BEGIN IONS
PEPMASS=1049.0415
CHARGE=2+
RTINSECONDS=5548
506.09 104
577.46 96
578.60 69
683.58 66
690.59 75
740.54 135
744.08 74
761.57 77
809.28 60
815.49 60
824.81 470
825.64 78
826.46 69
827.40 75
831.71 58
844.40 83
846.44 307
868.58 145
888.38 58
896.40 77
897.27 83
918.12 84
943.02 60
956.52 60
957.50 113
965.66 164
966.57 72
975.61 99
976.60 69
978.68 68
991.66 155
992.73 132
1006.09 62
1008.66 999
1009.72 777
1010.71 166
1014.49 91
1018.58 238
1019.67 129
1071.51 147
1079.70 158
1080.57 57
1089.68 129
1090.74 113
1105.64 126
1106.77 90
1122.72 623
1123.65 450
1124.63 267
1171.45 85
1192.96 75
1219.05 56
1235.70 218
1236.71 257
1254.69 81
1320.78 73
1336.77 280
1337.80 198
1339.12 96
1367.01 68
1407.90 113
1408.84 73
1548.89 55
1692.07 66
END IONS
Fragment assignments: {"577.46": "y5", "690.59": "b7", "740.54": "y6", "761.57": "b8", "844.40": "b9-H2O", "846.44": "y15++", "918.12": "y17++", "957.50": "b10-H2O", "975.61": "b10", "976.60": "b10 isotope", "991.66": "y8-NH3", "1008.66": "y8", "1009.72": "y8 isotope", "1089.68": "b11", "1105.64": "y9-NH3", "1106.77": "y9-NH3 isotope", "1122.72": "y9", "1123.65": "y9 isotope", "1235.70": "y10", "1336.77": "y11", "1337.80": "y11 isotope", "1407.90": "y12", "1408.84": "y12 isotope"}
ID: VYGSPADATLNPK(+43.01)YAAFLR
Chance of being right: 0.85
Runners-up: none of these, probability 0.15
Mods: carbamylation on K13
Intensity explained: 55%
Bond coverage: 9 of 18
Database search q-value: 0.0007
Measured neutral mass: 2096.068 Da

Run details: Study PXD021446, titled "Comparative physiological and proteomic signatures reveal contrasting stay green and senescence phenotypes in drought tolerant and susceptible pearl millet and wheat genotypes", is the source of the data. Species in the dataset: Triticum aestivum and [Pennisetum] glaucum subsp. monodii. SDS/phenol protein extraction, SDS-PAGE pre-fractionation, in-gel trypsin digestion; 1 µg peptides on EASY-Spray C18 50 cm column, 90 min gradient, nESI-MS/MS on LTQ Orbitrap Elite, top-20 CID data-dependent acquisition; NSAF label-free quantification. The sample: extract: total protein, SDS-PAGE pre-fractionated, in-gel tryptic digest. Digestion enzyme: trypsin. Fragmentation: CID; instrument: LTQ Orbitrap Elite. MS2 resolution: low (0.5 m/z tolerance).